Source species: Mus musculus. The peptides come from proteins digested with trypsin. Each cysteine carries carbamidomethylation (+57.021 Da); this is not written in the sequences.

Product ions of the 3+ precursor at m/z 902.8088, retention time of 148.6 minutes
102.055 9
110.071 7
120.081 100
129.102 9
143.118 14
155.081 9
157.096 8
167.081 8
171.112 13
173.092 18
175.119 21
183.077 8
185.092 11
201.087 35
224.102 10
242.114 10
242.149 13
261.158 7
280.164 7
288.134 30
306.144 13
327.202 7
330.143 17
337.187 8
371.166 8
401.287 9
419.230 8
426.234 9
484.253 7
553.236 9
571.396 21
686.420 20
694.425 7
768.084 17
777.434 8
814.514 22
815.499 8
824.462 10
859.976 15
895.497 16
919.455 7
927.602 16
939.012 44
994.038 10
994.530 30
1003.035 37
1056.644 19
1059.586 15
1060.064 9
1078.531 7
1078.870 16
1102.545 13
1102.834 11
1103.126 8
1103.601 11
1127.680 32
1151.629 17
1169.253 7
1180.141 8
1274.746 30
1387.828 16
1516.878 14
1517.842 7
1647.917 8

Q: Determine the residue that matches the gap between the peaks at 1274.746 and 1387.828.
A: A gap of 113.082 fits leucine or isoleucine (L/I), residue mass 113.084.

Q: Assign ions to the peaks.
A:
ion	m/z
a1	102.06
immonium F	120.08
internal AV-CO	143.12
internal GP	155.08
internal PS-CO	157.10
internal PS-H2O	167.08
internal AV	171.11
a2	173.09
y1	175.12
b2-H2O	183.08
internal PS	185.09
b2	201.09
internal GPS-H2O	224.10
internal GPS	242.11
internal IQ	242.15
internal LF	261.16
b3-H2O	330.14
y3	401.29
internal PSIQ	426.23
y5	571.40
y6	686.42
y12 2+	694.43
y7	814.51
y14 2+	824.46
y15 2+	859.98
y16 2+	895.50
y8	927.60
y17 2+	939.01
y18-H2O 2+	994.04
y18-NH3 2+	994.53
y18 2+	1003.04
y9	1056.64
y19 2+	1059.59
y10	1127.68
y21 2+	1151.63
y22 2+	1180.14
y11	1274.75
y12	1387.83
y13	1516.88
y14	1647.92

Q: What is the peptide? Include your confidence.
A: EAFGPSIQSAAMELFAEIKDAVIIR (99%)